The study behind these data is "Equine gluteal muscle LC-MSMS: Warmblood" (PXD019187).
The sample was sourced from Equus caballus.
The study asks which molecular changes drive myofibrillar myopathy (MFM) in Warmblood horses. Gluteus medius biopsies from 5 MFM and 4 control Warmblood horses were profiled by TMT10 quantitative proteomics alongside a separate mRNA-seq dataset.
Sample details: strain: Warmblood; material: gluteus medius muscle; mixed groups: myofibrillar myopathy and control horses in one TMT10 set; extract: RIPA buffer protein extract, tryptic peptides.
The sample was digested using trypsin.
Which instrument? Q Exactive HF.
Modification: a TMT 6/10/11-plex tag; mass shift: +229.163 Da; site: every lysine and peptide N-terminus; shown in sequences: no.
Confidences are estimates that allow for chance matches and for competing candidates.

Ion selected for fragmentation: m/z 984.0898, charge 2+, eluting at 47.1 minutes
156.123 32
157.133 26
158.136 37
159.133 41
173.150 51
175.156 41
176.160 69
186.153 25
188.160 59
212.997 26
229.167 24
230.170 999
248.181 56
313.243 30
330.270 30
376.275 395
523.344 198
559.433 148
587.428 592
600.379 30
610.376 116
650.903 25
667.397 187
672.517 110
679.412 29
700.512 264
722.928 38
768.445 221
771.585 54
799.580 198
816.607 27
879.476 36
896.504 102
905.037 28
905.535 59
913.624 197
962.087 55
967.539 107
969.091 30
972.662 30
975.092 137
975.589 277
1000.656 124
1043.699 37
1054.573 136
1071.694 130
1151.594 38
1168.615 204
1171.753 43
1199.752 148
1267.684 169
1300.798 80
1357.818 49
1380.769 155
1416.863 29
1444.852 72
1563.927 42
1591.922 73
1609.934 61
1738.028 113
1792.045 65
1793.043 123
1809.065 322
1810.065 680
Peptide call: KIVNSAQTGSFK
Confidence: 99%
Modified residues: only the fixed ones
Chemical formula: C80[13C]12H154N19[15N]3O24
Calculated mass: 1966.1820 Da
Precursor mass error: -8.6 ppm
Explained intensity: 74%
Cleavages seen: 11 of 11
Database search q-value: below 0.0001
Precursor neutral mass: 1966.165 Da
Order not fixed by the main ion series: none
Assignments:
230.170	tag ion
587.428	b1
376.275	y1
975.589	precursor-NH3++
700.512	b2
768.445	y5
1168.615	y9
799.580	b3
523.344	y2
913.624	b4
667.397	y4
1267.684	y10
1380.769	y11
559.433	a1
1199.752	b7
975.092	precursor-H2O++
1054.573	y8
1071.694	b6
1000.656	b5
610.376	y3
672.517	a2
967.539	y7
896.504	y6
1300.798	b8
1591.922	b11
1444.852	b10
771.585	a3
1357.818	b9
1171.753	a7
1563.927	a11
722.928	b10++
1151.594	y9-NH3
1043.699	a6
879.476	y6-NH3
972.662	a5
600.379	b7++
1416.863	a10
679.412	b9++
650.903	b8++